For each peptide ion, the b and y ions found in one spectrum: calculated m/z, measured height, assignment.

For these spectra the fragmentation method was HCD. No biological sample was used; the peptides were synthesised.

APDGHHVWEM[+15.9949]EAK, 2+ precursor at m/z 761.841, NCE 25
(147.113,12) <y1>
(169.097,1) <b2>
(218.150,42) <y2>
(284.124,8) <b3>
(341.146,4) <b4>
(347.193,11) <y3>
(478.204,48) <b5>
(494.228,22) <y4>
(523.242,6) <y8^2+>
(591.772,10) <y9^2+>
(615.263,31) <b6>
(620.282,100) <y10^2+>
(623.271,13) <y5>
(653.269,44) <b11^2+>
(677.796,55) <y11^2+>
(688.788,65) <b12^2+>
(714.332,56) <b7>
(726.322,47) <y12^2+>
(809.350,48) <y6>
(900.411,17) <b8>
(908.418,25) <y7>
(1029.454,21) <b9>
(1045.477,48) <y8>
(1176.489,5) <b10>
(1182.536,4) <y9>
(1239.557,8) <y10>
(1305.532,19) <b11>
(1354.584,7) <y11>
(1376.569,8) <b12>

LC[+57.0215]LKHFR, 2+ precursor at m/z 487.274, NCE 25
(175.119,21) <y1>
(274.122,50) <b2>
(322.187,15) <y2>
(350.716,7) <y5^2+>
(387.206,12) <b3>
(430.732,100) <y6^2+>
(459.246,50) <y3>
(515.301,4) <b4>
(587.341,40) <y4>
(700.425,83) <y5>
(799.428,4) <b6>
(860.456,12) <y6>

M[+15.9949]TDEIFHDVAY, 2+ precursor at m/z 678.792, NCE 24
(182.081,93) <y1>
(249.090,27) <b2>
(253.118,67) <y2>
(493.160,13) <b4>
(503.203,40) <b8^2+>
(552.737,87) <b9^2+>
(588.255,100) <b10^2+>
(604.273,13) <y5>
(606.244,13) <b5>
(751.341,20) <y6>
(864.425,7) <y7>
(993.468,7) <y8>
(1005.398,13) <b8>
(1104.467,60) <b9>
(1108.495,20) <y9>
(1175.504,47) <b10>

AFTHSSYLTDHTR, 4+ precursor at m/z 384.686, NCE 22
(207.116,7) <y3^2+>
(219.113,7) <b2>
(264.630,2) <y4^2+>
(276.167,4) <y2>
(315.154,8) <y5^2+>
(371.696,7) <y6^2+>
(406.195,35) <y10^3+>
(413.226,9) <y3>
(439.878,100) <y11^3+>
(453.227,6) <y7^2+>
(488.900,90) <y12^3+>
(496.743,7) <y8^2+>
(528.253,10) <y4>
(540.259,25) <y9^2+>
(608.789,13) <y10^2+>
(629.300,23) <y5>
(742.384,4) <y6>